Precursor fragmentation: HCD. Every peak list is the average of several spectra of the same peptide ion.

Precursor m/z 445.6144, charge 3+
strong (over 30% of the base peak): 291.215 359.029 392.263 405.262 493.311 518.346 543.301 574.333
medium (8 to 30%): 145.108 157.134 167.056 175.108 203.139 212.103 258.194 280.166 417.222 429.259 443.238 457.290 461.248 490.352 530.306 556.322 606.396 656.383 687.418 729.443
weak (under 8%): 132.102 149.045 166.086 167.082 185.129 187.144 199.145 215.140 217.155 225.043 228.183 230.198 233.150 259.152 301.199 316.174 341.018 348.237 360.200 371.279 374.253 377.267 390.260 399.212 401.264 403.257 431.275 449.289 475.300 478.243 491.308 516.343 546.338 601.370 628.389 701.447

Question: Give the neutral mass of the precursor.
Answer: 1333.821 Da [(m/z − 1.00728) × 3].

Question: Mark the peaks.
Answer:
y1 +K[iTRAQ4plex]	291.215
y2 +T	392.263
y3 +T	493.311
y4 +I	606.396
b1 +[iTRAQ4plex]-L	258.194
b2 +F	405.262
b3 +I	518.346
b5 +PN	729.443
y2-H2O	374.253
y3-H2O	475.300
a1	230.198
a2	377.267
a3	490.352
a5	701.447
int(IT-CO)	187.144
int(PN)	212.103
int(IT)	215.140
whole tag	145.108

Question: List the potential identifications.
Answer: [iTRAQ4plex]-LFIPNITTK[iTRAQ4plex] (0.99)

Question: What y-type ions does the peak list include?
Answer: y1, y2, y3 and y4.

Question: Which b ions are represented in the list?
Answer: b1, b2, b3 and b5.